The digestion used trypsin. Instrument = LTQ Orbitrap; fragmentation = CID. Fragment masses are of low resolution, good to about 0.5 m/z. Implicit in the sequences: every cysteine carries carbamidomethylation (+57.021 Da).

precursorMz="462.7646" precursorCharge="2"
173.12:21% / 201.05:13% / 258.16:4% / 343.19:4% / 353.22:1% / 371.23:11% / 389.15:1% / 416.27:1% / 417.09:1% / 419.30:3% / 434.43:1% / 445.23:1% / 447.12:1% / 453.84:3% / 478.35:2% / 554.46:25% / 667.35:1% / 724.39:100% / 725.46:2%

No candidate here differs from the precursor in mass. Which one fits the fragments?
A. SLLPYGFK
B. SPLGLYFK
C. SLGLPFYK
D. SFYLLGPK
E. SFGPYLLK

SLGLPFYK, labeled C. Matched b and y ion counts: 3 for A, 1 for B, 7 for C, 1 for D and 2 for E.

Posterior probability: 0.99
Fragment assignments:
  173.12 a2
  201.05 b2
  258.16 b3
  343.19 a4
  353.22 b4-H2O
  371.23 b4
  419.30 y7++
  453.84 p-H2O++
  554.46 y4
  724.39 y6
  725.46 y6 M+1